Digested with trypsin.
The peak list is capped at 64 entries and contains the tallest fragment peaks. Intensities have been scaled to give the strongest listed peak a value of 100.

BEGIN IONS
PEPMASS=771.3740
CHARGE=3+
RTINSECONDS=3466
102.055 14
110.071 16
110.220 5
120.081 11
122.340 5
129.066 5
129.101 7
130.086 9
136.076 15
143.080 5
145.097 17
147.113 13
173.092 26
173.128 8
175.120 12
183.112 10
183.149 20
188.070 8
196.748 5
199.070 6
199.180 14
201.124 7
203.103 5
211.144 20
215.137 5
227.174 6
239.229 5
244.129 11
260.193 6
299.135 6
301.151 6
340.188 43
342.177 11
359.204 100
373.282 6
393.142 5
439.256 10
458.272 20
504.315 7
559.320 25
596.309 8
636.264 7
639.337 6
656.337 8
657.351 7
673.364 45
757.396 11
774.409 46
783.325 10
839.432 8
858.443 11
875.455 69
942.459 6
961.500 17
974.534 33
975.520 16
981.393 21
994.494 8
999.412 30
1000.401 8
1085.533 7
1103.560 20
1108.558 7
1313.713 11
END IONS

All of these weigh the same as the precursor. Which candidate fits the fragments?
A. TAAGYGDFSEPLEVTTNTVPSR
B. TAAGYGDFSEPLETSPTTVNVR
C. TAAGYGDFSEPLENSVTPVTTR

A; TAAGYGDFSEPLEVTTNTVPSR.

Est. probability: 0.99
Labelled peaks:
imm. E: 102.055
imm. F: 120.081
int(AG): 129.066
imm. Y: 136.076
int(AA): 143.080
a2: 145.097
b2: 173.092
int(VT-CO): 173.128
y1: 175.120
int(VT-H2O): 183.112
int(PL-CO): 183.149
int(VT): 201.124
int(TT): 203.103
int(PL): 211.144
b3: 244.129
b4: 301.151
int(EPL): 340.188
y3-NH3: 342.177
y3: 359.204
int(GYGD): 393.142
int(PLEV): 439.256
y4: 458.272
y5: 559.320
b7: 636.264
y6-NH3: 656.337
y12(2+): 657.351
y6: 673.364
y7-NH3: 757.396
y7: 774.409
b8: 783.325
y8-NH3: 858.443
y8: 875.455
y9: 974.534
b10-H2O: 981.393
b10: 999.412
y10: 1103.560
y12: 1313.713